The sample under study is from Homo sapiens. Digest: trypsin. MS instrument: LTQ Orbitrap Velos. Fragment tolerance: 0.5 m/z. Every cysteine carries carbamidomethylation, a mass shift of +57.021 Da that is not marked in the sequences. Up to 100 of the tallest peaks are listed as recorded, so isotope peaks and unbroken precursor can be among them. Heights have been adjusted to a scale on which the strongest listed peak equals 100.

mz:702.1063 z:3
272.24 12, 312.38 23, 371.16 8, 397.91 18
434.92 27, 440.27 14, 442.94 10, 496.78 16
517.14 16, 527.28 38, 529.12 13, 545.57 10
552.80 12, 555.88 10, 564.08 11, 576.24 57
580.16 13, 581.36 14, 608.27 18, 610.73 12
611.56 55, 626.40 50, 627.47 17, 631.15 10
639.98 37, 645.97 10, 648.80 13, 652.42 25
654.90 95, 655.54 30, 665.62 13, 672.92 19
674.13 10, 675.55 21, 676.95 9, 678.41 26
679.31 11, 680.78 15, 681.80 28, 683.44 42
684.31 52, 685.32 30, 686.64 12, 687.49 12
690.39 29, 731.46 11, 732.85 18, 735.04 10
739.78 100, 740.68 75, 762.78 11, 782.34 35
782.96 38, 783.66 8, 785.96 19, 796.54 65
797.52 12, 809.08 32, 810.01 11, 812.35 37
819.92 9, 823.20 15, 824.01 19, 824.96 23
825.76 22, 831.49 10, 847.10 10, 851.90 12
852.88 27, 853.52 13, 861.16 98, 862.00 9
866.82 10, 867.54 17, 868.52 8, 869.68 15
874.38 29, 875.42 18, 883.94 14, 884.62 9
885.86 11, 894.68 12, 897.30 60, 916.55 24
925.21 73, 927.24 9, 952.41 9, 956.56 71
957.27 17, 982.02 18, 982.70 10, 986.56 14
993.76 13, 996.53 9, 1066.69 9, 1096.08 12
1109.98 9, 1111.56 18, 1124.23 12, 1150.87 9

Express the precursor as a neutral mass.
The expression (m/z − 1.00728) × 3 evaluates to 2103.297 Da.

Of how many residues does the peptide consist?
It contains 19 residues.

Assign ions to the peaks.
312.38 [y2 +HR], 440.27 [y3 +K], 527.28 [y4 +S], 867.54 [y7 +KLV], 1150.87 [y10 +GLI], 576.24 [y10(2+)], 639.98 [y11(2+) +K], 796.54 [y14(2+) +LLS], 861.16 [y15(2+) +E], 925.21 [y16(2+) +Q], 654.90 [y17(3+) +L], 897.30 [b17(2+)], 626.40 [y5 or b6], 683.44 [y12(2+) or b13(2+)], 868.52 [y7 isotope]

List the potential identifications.
AALQELLSKGLIKLVSKHR 99%

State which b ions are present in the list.
b17.

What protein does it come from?
Small ribosomal subunit protein eS25 (RPS25, P62851), residues 86 to 104.

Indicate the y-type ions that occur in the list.
y2, y3, y4, y7, y10, y11, y14, y15, y16 and y17.

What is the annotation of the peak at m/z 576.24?
The signal at m/z 576.24 corresponds to y10(2+), namely the last 10 residues (GLIKLVSKHR), charge 2+.